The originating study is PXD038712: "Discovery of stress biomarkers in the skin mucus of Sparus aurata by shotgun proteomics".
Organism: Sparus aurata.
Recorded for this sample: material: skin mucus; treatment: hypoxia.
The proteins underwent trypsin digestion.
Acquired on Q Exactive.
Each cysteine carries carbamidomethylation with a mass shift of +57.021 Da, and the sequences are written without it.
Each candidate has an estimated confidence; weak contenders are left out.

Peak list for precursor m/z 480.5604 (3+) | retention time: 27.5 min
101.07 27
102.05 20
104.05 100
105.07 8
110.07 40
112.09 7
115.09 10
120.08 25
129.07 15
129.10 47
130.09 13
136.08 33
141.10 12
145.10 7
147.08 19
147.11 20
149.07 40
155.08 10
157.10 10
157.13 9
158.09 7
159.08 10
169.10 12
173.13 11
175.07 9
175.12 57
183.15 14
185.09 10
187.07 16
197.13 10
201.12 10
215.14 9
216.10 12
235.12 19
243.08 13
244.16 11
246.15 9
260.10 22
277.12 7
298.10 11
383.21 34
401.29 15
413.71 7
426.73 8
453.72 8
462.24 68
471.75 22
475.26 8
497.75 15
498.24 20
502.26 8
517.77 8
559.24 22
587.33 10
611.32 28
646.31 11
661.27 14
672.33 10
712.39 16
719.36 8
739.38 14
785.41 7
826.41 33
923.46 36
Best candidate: MQADAPSQLDHAR
Estimated confidence: secure, 99%
Modified residues: none; Calculated mass: 1438.6623 Da; Measured neutral mass: 1438.659 Da
Identified fragments:
* 101.07 = Imm-Q
* 104.05 = Imm-M
* 110.07 = Imm-H
* 112.09 = Imm-R-NH3
* 141.10 = internal AP-CO
* 157.10 = internal PS-CO
* 158.09 = y1-NH3
* 159.08 = internal AD-CO
* 169.10 = internal AP
* 175.12 = y1
* 185.09 = internal PS
* 187.07 = internal AD
* 216.10 = internal SQ
* 243.08 = b2-NH3
* 246.15 = y2
* 260.10 = b2
* 383.21 = y3
* 413.71 = y7 2+
* 453.72 = y8-NH3 2+
* 462.24 = y8 2+
* 497.75 = y9 2+
* 498.24 = y4
* 611.32 = y5
* 739.38 = y6
* 826.41 = y7
* 923.46 = y8